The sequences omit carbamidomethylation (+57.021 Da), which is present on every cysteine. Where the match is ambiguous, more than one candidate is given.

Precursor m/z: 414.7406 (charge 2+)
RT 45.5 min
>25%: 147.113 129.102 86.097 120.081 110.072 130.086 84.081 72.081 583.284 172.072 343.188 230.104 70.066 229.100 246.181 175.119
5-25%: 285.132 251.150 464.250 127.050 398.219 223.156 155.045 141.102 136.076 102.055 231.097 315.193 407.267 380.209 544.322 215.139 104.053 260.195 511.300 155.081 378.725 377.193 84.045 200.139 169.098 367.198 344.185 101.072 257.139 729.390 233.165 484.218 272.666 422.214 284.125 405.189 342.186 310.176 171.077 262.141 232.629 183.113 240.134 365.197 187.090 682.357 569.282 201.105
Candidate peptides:
- GNLHFLK, fairly high, 95%
Modified residues: none
Elemental formula: C39H61N11O9
Precursor error: +1.5 ppm
Assignments:
84.08,imm K-NH3
86.10,imm L/I
110.07,imm H
120.08,imm F
129.10,y1-H2O+
130.09,y1-NH3+
147.11,y1+
155.05,b2-NH3+
172.07,b2+
260.20,y2+
272.67,y4++
398.22,int(LHF)
405.19,b4-NH3+
407.27,y3+
422.21,b4+
511.30,int(LHFL)
544.32,y4+
569.28,b5+
682.36,b6+

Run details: Species listed for the study: Caenorhabditis elegans and Homo sapiens. The protease here was trypsin. The peptide ions were fragmented by HCD; the mass spectrometer was Q Exactive HF.